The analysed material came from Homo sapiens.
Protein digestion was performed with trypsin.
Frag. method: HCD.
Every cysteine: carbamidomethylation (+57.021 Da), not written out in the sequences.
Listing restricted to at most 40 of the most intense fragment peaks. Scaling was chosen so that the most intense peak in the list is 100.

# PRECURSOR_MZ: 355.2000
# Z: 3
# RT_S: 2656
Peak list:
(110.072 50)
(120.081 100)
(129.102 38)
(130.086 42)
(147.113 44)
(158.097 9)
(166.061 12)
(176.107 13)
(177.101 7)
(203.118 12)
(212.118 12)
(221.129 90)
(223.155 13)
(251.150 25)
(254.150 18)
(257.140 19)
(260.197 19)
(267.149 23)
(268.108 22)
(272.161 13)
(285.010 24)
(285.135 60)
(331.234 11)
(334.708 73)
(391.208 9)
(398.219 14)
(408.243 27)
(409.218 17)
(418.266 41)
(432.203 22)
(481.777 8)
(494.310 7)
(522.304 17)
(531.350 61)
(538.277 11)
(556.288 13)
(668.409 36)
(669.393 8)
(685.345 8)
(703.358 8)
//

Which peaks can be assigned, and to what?
147.11 (y1 +K), 260.20 (y2 +L), 331.23 (y3 +A), 418.27 (y4 +S), 531.35 (y5 +L), 668.41 (y6 +H), 334.71 (y6++), 408.24 (y7++ +F), 481.78 (y8++ +F), 129.10 (y1-H2O), 130.09 (y1-NH3), 221.13 (a2), 223.16 (int(HL-CO)), 251.15 (int(HL)), 254.15 (int(LSA-H2O)), 257.14 (int(FH-CO)), 272.16 (int(LSA)), 285.14 (int(FH)), 398.22 (int(FHL)), 409.22 (int(HLSA)), 432.20 (int(FFH)), 110.07 (imm. H), 120.08 (imm. F)

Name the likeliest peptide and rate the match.
TFFHLSALK (0.90)